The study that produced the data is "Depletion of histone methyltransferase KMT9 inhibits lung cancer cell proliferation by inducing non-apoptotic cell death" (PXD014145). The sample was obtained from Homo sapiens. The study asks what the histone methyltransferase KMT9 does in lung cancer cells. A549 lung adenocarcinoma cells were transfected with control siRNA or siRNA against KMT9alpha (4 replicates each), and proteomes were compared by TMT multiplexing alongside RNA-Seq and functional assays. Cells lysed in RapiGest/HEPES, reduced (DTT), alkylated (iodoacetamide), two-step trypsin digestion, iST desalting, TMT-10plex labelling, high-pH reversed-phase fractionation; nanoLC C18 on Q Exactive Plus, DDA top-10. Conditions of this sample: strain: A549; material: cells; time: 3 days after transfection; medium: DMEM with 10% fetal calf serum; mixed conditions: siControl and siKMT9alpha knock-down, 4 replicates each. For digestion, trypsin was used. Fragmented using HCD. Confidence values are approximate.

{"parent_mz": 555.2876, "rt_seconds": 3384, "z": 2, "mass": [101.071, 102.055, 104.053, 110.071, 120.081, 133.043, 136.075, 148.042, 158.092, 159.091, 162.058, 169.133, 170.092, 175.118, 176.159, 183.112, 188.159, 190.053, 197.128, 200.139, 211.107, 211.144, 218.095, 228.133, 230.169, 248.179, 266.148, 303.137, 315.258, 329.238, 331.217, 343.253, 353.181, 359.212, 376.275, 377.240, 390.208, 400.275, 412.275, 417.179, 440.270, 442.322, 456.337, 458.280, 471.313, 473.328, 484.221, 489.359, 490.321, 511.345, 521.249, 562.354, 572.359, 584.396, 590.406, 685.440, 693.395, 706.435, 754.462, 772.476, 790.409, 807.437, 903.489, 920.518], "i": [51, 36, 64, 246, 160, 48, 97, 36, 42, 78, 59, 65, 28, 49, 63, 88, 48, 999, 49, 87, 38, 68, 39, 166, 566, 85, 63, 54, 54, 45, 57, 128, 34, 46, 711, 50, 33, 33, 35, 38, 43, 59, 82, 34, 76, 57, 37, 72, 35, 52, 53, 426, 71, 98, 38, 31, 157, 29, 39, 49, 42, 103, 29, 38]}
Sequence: (+42.01)-M(+15.99)VGAMWK(+229.16) [0.95]
PTMs: acetylation on the N-terminus, oxidation on M1 and a TMT 6/10/11-plex tag on K7
Chemical formula: C47[13C]4H81N10[15N]O12S2
Precursor error: -0.5 ppm
From protein: Probable serine carboxypeptidase CPVL (CPVL, Q9H3G5)
Organism: Homo sapiens
Annotated peaks: 376.28 is y(1)+, 562.35 is y(2)+, 693.40 is y(3)+, 920.52 is y(6)+, 190.05 is b(1)+, 417.18 is b(4)+, 903.49 is y(6)-NH3+, 353.18 is b(4)-CH4SO+, 484.22 is b(5)-CH4SO+, 162.06 is a(1)+, 228.13 is internal VGA, 104.05 is Imm-M, 159.09 is Imm-W, 230.17 is cleaved tag
Apparently also in the isolation window: (+229.16)-IQTLSAIDTIK(+229.16), 3+, precursor 554.35. Ions: 471.31 is b(2)+, 489.36 is y(2)+, 572.36 is b(3)+, 590.41 is y(3)+, 685.44 is b(4)+, 772.48 is b(5)+